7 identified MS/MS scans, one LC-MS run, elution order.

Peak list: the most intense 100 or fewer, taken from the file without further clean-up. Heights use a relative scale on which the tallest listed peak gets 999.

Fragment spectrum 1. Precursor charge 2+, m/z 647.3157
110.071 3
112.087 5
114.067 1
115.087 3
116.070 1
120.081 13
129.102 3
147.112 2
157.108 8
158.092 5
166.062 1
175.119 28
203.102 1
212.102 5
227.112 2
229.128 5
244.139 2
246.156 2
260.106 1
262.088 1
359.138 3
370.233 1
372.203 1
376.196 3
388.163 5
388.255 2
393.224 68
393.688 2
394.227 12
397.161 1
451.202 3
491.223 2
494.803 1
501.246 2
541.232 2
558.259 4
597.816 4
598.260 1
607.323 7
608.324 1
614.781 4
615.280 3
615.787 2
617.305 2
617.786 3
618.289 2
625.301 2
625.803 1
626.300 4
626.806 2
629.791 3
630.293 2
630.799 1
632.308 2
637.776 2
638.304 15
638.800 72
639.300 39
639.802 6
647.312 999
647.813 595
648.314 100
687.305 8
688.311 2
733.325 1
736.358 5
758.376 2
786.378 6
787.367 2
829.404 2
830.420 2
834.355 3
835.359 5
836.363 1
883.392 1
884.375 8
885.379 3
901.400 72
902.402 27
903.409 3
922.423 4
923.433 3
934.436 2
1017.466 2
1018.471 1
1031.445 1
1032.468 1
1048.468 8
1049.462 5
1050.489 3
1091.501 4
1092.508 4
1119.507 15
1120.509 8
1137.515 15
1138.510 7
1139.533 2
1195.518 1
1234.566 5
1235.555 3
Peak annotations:
| m/z | ion |
|---|---|
| 112.09 | imm R-NH3 |
| 120.08 | imm F |
| 157.11 | y1-H2O |
| 158.09 | y1-NH3 |
| 175.12 | y1 |
| 227.11 | b2-NH3 |
| 229.13 | y2-NH3 |
| 244.14 | b2 |
| 246.16 | y2 |
| 372.20 | b3 |
| 376.20 | y3-NH3 |
| 393.22 | y3 |
| 393.69 | b7 2+ |
| 394.23 | y3 iso1 |
| 451.20 | b8 2+ |
| 491.22 | y4-NH3 |
| 541.23 | b5-NH3 |
| 558.26 | b5 |
| 607.32 | y5 |
| 608.32 | y5 iso1 |
| 638.30 | precursor-H2O 2+ |
| 638.80 | precursor-NH3 2+ |
| 639.30 | precursor-NH3 2+ iso1 |
| 639.80 | precursor-NH3 2+ iso2 |
| 647.31 | precursor 2+ |
| 647.81 | precursor 2+ iso1 |
| 648.31 | precursor 2+ iso2 |
| 687.31 | b6 |
| 688.31 | b6 iso1 |
| 736.36 | y6 |
| 758.38 | a7 |
| 786.38 | b7 |
| 883.39 | b8-H2O |
| 884.38 | b8-NH3 |
| 885.38 | b8-NH3 iso1 |
| 901.40 | b8 |
| 902.40 | b8 iso1 |
| 903.41 | b8 iso2 |
| 922.42 | y8 |
| 923.43 | y8 iso1 |
| 1031.45 | b9-NH3 |
| 1032.47 | y9-H2O |
| 1048.47 | b9 |
| 1049.46 | b9 iso1 |
| 1050.49 | y9 |
| 1119.51 | b10 |
| 1120.51 | b10 iso1 |
| 1137.52 | y10 |
| 1138.51 | y10 iso1 |
Call: RSQGEEVDFAR 0.99
Chemical formula: C53H84N18O20
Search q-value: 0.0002
Organism: Rattus norvegicus
Stretches of unproven order: G4-E5

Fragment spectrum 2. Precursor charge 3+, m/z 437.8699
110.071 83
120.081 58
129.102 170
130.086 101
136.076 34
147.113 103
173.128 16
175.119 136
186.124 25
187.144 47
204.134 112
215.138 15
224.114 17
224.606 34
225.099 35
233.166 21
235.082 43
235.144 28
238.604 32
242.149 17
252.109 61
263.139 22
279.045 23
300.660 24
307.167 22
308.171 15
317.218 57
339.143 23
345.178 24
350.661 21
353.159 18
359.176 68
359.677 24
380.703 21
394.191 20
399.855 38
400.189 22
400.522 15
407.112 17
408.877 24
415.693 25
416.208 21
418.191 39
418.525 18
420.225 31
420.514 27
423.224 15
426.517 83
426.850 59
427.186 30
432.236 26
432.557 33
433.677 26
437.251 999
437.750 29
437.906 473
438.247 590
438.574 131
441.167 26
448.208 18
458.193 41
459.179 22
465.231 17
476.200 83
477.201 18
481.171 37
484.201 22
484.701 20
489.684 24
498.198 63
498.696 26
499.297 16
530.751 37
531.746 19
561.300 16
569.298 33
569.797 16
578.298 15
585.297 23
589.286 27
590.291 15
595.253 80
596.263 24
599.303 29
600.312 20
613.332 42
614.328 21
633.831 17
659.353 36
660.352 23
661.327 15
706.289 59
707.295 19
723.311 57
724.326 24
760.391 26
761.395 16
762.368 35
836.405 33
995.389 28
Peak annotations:
| m/z | ion |
|---|---|
| 110.07 | imm H |
| 129.10 | y1-H2O |
| 130.09 | y1-NH3 |
| 147.11 | y1 |
| 186.12 | y2-H2O |
| 204.13 | y2 |
| 224.11 | a2 |
| 225.10 | internal HS |
| 235.08 | b2-NH3 |
| 238.60 | b4 2+ |
| 242.15 | internal LQ |
| 252.11 | b2 |
| 279.05 | internal C[Methylthio]E |
| 317.22 | y3 |
| 339.14 | b3 |
| 350.66 | b6-NH3 2+ |
| 353.16 | y6-H2O 2+ |
| 359.18 | b6 2+ |
| 359.68 | b6 2+ iso1 |
| 399.86 | y10 3+ |
| 400.19 | y10 3+ iso1 |
| 400.52 | y10 3+ iso2 |
| 433.68 | b7 2+ |
| 448.21 | a4 |
| 458.19 | b4-H2O |
| 459.18 | b4-NH3 |
| 476.20 | b4 |
| 477.20 | b4 iso1 |
| 489.68 | b8-NH3 2+ |
| 498.20 | b8 2+ |
| 498.70 | b8 2+ iso1 |
| 530.75 | y9 2+ |
| 589.29 | b5 |
| 590.29 | b5 iso1 |
| 595.25 | y5 |
| 706.29 | y6-NH3 |
| 707.30 | y6-NH3 iso1 |
| 723.31 | y6 |
| 836.41 | y7 |
| 995.39 | b8 |
Call: NHSHLQC[Methylthio]EIGK 0.99
Chemical formula: C53H86N18O17S2
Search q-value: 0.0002
Organism: Rattus norvegicus
Stretches of unproven order: none

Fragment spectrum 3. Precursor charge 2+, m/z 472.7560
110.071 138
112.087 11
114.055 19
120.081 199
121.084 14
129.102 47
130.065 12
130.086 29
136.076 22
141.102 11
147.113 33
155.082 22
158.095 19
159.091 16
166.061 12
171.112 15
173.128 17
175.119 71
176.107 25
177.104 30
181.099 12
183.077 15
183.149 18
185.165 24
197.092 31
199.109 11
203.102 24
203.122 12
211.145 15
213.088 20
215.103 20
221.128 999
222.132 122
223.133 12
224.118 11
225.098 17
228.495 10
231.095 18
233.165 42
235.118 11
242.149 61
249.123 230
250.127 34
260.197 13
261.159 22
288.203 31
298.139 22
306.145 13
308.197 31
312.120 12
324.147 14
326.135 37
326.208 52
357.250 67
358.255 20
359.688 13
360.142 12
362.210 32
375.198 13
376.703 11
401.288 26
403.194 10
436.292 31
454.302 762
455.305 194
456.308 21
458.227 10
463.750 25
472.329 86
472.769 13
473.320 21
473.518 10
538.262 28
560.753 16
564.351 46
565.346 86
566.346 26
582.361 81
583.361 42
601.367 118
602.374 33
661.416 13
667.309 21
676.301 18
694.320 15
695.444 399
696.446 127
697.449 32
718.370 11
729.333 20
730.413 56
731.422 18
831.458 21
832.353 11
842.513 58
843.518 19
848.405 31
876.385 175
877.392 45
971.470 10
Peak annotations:
| m/z | ion |
|---|---|
| 112.09 | imm R-NH3 |
| 114.06 | b1 |
| 158.10 | y1-NH3 |
| 175.12 | y1 |
| 197.09 | b2-H2O |
| 215.10 | b2 |
| 288.20 | y2 |
| 326.14 | b3-H2O |
| 401.29 | y3 |
| 463.75 | precursor-H2O 2+ |
| 601.37 | y5 |
| 602.37 | y5 iso1 |
| 730.41 | y6 |
| 731.42 | y6 iso1 |
| 831.46 | y7 |
Call: [Acetyl]-ATEEAIIR 0.90
Chemical formula: C40H69N11O15
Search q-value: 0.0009
Organism: Rattus norvegicus
Stretches of unproven order: E4-A5
Another precursor seems to contribute: TFLQPPLK [z=2] - y1 147.11, b2 249.12, y2 260.20, y3 357.25, b3 362.21, y4 454.30, y5 582.36, y6 695.44, y7 842.51

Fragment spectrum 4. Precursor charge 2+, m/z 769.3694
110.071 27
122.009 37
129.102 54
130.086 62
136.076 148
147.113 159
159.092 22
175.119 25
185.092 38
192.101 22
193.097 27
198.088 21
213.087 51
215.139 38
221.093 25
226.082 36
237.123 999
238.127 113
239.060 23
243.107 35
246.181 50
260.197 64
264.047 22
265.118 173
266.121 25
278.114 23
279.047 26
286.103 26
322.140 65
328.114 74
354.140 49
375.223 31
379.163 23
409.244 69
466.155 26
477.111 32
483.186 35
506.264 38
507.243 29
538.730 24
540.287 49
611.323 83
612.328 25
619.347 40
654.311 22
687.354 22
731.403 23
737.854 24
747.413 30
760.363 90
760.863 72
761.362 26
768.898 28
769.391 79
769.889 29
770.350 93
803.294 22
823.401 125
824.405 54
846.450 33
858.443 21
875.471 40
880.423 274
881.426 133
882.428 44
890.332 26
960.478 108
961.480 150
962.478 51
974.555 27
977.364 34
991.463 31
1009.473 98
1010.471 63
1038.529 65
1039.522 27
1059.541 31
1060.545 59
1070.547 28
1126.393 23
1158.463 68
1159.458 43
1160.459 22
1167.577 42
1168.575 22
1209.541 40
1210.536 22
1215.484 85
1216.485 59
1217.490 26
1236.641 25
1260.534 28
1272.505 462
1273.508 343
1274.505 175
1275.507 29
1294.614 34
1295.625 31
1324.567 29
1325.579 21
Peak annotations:
| m/z | ion |
|---|---|
| 129.10 | y1-H2O |
| 130.09 | y1-NH3 |
| 136.08 | imm Y |
| 147.11 | y1 |
| 226.08 | b2-NH3 |
| 243.11 | b2 |
| 260.20 | y2 |
| 354.14 | b3-NH3 |
| 375.22 | y3 |
| 483.19 | b4-NH3 |
| 506.26 | y4 |
| 619.35 | y5 |
| 747.41 | y6 |
| 760.36 | precursor-H2O 2+ |
| 760.86 | precursor-H2O 2+ iso1 |
| 761.36 | precursor-H2O 2+ iso2 |
| 858.44 | y7-NH3 |
| 875.47 | y7 |
| 1038.53 | y8 |
| 1167.58 | y9 |
| 1168.58 | y9 iso1 |
| 1260.53 | b10-H2O |
Call: QNQEYQQLMDIK 0.99
Chemical formula: C65H104N18O23S
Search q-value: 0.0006
Organism: Rattus norvegicus
Stretches of unproven order: Q1-N2
Another precursor seems to contribute: TYGGC[Methylthio]EGPDAMYVK [z=2] - y2 246.18, b2 265.12, b3 322.14, b4 379.16, y3 409.24, y4 540.29, y5 611.32, y7 823.40, y8 880.42, y10 1158.46, y11 1215.48, y12 1272.51

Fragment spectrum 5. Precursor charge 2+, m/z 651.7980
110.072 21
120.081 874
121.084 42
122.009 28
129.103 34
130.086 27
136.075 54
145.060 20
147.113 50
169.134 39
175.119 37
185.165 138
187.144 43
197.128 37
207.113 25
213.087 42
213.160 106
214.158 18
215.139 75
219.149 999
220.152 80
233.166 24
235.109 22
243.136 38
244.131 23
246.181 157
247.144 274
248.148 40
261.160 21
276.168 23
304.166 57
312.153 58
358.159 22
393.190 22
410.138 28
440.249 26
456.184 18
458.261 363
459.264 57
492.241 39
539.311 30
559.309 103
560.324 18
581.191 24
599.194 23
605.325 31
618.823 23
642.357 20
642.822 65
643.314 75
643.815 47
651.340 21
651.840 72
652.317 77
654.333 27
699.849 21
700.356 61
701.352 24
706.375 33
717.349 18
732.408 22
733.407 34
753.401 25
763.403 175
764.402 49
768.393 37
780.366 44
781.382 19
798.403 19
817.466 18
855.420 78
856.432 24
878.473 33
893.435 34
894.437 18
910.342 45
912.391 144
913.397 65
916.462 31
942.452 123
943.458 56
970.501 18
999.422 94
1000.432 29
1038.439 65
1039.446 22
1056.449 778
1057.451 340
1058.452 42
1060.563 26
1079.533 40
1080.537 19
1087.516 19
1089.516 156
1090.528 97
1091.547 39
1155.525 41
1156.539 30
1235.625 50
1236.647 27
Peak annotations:
| m/z | ion |
|---|---|
| 120.08 | imm F |
| 121.08 | imm F iso1 |
| 129.10 | y1-H2O |
| 130.09 | y1-NH3 |
| 145.06 | internal GS |
| 147.11 | y1 |
| 213.09 | internal PD |
| 219.15 | a2 |
| 220.15 | a2 iso1 |
| 244.13 | internal VGS |
| 246.18 | y2 |
| 247.14 | b2 |
| 248.15 | b2 iso1 |
| 276.17 | a3 |
| 304.17 | b3 |
| 312.15 | internal PDV |
| 440.25 | y4-H2O |
| 458.26 | y4 |
| 459.26 | y4 iso1 |
| 559.31 | y5 |
| 706.38 | y6 |
| 763.40 | y7 |
| 764.40 | y7 iso1 |
| 912.39 | y8 |
| 913.40 | y8 iso1 |
| 999.42 | y9 |
| 1000.43 | y9 iso1 |
| 1038.44 | y10-H2O |
| 1039.45 | y10-H2O iso1 |
| 1056.45 | y10 |
| 1057.45 | y10 iso1 |
| 1058.45 | y10 iso2 |
| 1155.53 | y11 |
Call: FVGSC[Methylthio]GFTPDVK 0.99
Chemical formula: C58H87N13O17S2
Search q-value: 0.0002
Organism: Rattus norvegicus
Stretches of unproven order: P9-D10
Another precursor seems to contribute: VLFSSYLSETR [z=2] - y1 175.12, b2 213.16, y4 492.24, y5 605.33, y6 768.39, y7 855.42, y8 942.45, y9 1089.52

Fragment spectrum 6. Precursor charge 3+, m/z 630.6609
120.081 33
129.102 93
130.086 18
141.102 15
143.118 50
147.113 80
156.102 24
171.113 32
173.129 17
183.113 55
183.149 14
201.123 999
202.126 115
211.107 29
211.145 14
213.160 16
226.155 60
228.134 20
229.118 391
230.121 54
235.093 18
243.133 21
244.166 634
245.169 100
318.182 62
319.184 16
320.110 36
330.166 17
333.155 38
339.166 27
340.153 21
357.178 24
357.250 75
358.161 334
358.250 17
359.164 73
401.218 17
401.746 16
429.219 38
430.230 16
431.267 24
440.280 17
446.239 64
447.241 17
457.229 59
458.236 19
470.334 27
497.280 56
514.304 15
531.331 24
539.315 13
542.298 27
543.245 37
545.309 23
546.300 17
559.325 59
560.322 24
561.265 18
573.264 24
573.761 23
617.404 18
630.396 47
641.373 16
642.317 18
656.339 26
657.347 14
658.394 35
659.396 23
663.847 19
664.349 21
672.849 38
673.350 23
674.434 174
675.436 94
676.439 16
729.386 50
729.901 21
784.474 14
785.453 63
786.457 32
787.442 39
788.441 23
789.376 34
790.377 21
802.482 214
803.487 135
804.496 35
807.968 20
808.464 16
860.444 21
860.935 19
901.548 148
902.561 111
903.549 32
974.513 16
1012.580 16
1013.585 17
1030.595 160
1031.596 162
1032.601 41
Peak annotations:
| m/z | ion |
|---|---|
| 120.08 | imm F |
| 143.12 | a2 |
| 171.11 | b2 |
| 320.11 | b3 |
| 497.28 | y4 |
| 663.85 | y11-H2O 2+ |
| 664.35 | y11-H2O 2+ iso1 |
| 672.85 | y11 2+ |
| 673.35 | y11 2+ iso1 |
| 729.39 | y12 2+ |
| 860.44 | y14 2+ |
| 974.51 | y8 |
Call: GLC[Methylthio]LLEQIDSFKPPQR 0.90
Chemical formula: C83H136N22O24S2
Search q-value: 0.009
Organism: Rattus norvegicus
Stretches of unproven order: G1-L2, E6-I8, D9-K12, P13-R16
Another precursor seems to contribute: DIEVQGFLIPK [z=2] - y1 147.11, b2 229.12, y2 244.17, y3 357.25, b3 358.16, b4 457.23, y4 470.33, y5 617.40, b7 789.38, y7 802.48, y8 901.55, y9 1030.60

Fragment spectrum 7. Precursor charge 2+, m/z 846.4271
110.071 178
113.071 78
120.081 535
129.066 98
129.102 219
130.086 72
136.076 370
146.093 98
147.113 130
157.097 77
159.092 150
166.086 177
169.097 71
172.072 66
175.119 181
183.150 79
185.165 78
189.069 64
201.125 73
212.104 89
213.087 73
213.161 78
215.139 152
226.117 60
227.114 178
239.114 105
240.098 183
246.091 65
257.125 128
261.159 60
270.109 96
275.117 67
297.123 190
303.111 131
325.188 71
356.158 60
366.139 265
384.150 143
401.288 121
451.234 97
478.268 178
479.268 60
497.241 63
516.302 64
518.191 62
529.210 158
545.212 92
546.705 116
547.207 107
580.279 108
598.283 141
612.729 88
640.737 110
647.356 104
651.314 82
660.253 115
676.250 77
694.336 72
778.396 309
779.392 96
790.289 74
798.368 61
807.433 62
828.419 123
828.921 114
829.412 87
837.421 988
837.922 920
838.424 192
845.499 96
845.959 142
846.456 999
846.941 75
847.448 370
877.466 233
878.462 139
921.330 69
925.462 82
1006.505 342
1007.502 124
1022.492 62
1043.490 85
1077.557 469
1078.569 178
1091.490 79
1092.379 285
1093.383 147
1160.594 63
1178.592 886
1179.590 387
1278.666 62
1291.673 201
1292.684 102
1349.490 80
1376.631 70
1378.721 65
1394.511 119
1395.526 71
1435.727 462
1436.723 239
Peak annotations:
| m/z | ion |
|---|---|
| 175.12 | y1 |
| 201.13 | internal SI |
| 215.14 | internal IT |
| 239.11 | b2-H2O |
| 240.10 | b2-NH3 |
| 257.13 | b2 |
| 297.12 | b3-NH3 |
| 384.15 | b4-NH3 |
| 401.29 | y3 |
| 497.24 | b5-NH3 |
| 598.28 | b6-NH3 |
| 647.36 | y5 |
| 778.40 | y6 |
| 779.39 | y6 iso1 |
| 798.37 | b8-NH3 |
| 837.42 | precursor-H2O 2+ |
| 837.92 | precursor-H2O 2+ iso1 |
| 838.42 | precursor-H2O 2+ iso2 |
| 877.47 | y7 |
| 878.46 | y7 iso1 |
| 1006.51 | y8 |
| 1007.50 | y8 iso1 |
| 1077.56 | y9 |
| 1078.57 | y9 iso1 |
| 1160.59 | y10-H2O |
| 1178.59 | y10 |
| 1179.59 | y10 iso1 |
| 1291.67 | y11 |
| 1292.68 | y11 iso1 |
| 1378.72 | y12 |
| 1435.73 | y13 |
| 1436.72 | y13 iso1 |
Call: QQGSITAEVMMDILR 0.99
Chemical formula: C70H122N20O24S2
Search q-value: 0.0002
Organism: Rattus norvegicus
Stretches of unproven order: M11-D12

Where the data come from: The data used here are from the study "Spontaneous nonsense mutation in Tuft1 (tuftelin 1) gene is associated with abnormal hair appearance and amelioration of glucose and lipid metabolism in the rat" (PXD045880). Species of origin: Rattus norvegicus. Conditions of this sample: strain: BXH6 recombinant inbred; material: liver; genotype: Tuft1 nonsense mutant. For digestion, trypsin was used. How were the spectra acquired? On Orbitrap Exploris 480, using HCD.